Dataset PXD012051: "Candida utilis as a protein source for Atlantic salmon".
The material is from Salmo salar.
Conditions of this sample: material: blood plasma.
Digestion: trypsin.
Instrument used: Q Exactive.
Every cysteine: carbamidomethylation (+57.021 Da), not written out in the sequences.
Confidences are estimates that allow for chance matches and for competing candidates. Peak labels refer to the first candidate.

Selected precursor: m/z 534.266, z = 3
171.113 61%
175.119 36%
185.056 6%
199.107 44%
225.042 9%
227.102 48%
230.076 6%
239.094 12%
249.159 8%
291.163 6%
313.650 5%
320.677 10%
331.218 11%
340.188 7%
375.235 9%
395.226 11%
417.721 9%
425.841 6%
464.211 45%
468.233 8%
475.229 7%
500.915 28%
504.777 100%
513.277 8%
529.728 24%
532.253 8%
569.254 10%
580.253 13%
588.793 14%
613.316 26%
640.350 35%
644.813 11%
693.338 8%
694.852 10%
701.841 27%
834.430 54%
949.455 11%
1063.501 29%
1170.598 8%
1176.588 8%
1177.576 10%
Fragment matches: 175.119 [y1 +R] | 375.235 [y3 +SL] | 640.350 [y5 +HQ] | 320.677 [y5++] | 834.430 [y7 +GH] | 417.721 [y7++] | 949.455 [y8 +N[Deamidated]] | 475.229 [y8++] | 1063.501 [y9 +N] | 532.253 [y9++] | 1176.588 [y10 +I] | 588.793 [y10++] | 701.841 [y12++ +PE] | 468.233 [y12+++] | 199.107 [b2 +TP] | 644.813 [y11-NH3++] | 693.338 [y12-NH3++] | 171.113 [a2] | 227.102 [int. PE] | 230.076 [int. NN[Deamidated]] | 340.188 [int. PEI] | 569.254 [int. PEINN[Deamidated]]
Plausible peptides:
1. TPPEINN[Deamidated]GHHQSLR | 0.99
Modified residues: deamidation on N7 | Chemical formula: C67H105N23O23 | Share of listed intensity explained: 57% | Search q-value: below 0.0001 | Source protein: Uncharacterized protein (LOC106570873, A0ABM3CXL7) | Measured neutral mass: 1599.776 Da | Residues the ladder does not order: T1-P2, P3-E4, G8-H9, H10-Q11, S12-L13